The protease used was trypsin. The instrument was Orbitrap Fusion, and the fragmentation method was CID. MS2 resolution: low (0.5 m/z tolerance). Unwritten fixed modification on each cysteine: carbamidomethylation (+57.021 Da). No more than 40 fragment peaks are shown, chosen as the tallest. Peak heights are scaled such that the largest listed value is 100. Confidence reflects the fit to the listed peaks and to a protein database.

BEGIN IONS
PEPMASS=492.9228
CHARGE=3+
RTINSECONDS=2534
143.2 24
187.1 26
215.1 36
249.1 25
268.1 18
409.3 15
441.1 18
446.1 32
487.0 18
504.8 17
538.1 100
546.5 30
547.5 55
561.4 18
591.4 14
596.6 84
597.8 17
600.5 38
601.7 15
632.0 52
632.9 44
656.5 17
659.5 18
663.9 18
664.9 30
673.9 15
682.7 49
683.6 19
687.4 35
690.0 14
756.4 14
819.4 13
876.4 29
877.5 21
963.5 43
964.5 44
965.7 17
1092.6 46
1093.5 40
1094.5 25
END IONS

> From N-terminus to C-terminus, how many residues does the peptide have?
Residues: 13.

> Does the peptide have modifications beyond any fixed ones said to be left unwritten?
No, none to report.

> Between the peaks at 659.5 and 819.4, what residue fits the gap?
It works out to 159.9, which fits cysteine (C) with carbamidomethylation (residue mass 160.0).

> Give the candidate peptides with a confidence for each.
LTAVESGCIHYVK 99%

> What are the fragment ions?
596.6 y10(2+)
632.0 y11(2+)
682.7 y12(2+)
1092.6 y9
963.5 y8
1093.5 y9 iso1
215.1 b2
546.5 y4 or y9(2+)
876.4 y7
187.1 a2
877.5 y7 iso1
487.0 prec-H2O(3+)
659.5 y5
268.1 b3-H2O
409.3 y3
819.4 y6

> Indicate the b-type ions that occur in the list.
b2.